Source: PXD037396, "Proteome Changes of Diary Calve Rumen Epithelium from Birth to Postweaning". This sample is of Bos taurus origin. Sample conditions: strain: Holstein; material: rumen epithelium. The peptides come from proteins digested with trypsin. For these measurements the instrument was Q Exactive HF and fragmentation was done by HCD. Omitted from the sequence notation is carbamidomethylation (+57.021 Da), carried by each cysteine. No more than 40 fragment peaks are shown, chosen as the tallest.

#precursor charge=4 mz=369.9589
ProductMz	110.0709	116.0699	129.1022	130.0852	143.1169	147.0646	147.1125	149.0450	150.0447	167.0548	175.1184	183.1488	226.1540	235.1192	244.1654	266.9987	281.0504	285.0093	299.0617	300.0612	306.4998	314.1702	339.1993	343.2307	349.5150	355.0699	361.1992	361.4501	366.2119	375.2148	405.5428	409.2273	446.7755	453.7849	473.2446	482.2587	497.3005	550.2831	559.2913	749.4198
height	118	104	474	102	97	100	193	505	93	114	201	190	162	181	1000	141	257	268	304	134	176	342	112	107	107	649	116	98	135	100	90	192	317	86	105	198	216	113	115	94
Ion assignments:
* 147.1125 = y1 +K
* 244.1654 = y2 +P
* 343.2307 = y3 +V
* 749.4198 = y7
* 375.2148 = y7++
* 129.1022 = y1-H2O
* 130.0852 = y1-NH3
* 226.1540 = y2-H2O
* 497.3005 = y5-H2O
* 366.2119 = y7-H2O++
* 339.1993 = b3-NH3
* 473.2446 = b8-NH3++
* 559.2913 = b10-NH3++
* 110.0709 = Imm-H
Leading candidate: KVQEDKPHTAVPK (confidence 90%)
Calculated mass: 1475.8096 Da
Error: -2.1 ppm
Bonds covered: 4 of 12
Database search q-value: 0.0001
From protein: Caldesmon 1 (CALD1, A0AAA9TRW0)
Species: Bos taurus
Residues the ladder does not order: K1-K6, P7-A10